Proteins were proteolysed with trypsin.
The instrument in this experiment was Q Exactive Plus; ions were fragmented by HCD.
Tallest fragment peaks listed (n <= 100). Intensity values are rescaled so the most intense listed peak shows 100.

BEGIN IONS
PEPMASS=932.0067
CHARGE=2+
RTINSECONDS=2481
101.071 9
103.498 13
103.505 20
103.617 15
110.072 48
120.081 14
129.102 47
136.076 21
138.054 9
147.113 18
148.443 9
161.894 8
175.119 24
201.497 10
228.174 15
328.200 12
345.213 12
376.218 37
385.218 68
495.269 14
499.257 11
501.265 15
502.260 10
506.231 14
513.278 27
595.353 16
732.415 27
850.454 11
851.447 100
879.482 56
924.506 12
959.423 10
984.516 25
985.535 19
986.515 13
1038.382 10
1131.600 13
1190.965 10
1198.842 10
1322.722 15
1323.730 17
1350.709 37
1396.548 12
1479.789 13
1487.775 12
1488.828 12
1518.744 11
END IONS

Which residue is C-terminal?
K = lysine.

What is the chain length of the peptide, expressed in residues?
The peptide has 15 residues.

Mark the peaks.
  147.11 y1
  376.22 y3
  513.28 y4
  984.52 y8
  1131.60 y9
  385.22 b3
  595.35 b5
  732.42 b6
  879.48 b7
  1350.71 b11
  1487.78 b12
  129.10 y1-H2O
  495.27 y4-H2O
  101.07 imm(Q)
  110.07 imm(H)
  120.08 imm(F)

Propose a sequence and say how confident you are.
IRDPIHFPNFIHTQK, high, 99%

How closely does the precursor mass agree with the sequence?
Taking 932.0048 as the calculated m/z, the error equals +2.0 ppm.

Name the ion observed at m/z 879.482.
The annotation at m/z 879.482 is b7, which stands for the first 7 residues (IRDPIHF), charge 1+.

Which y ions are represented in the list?
y1, y3, y4, y8 and y9.

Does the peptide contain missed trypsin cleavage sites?
The peptide has 1, after R2.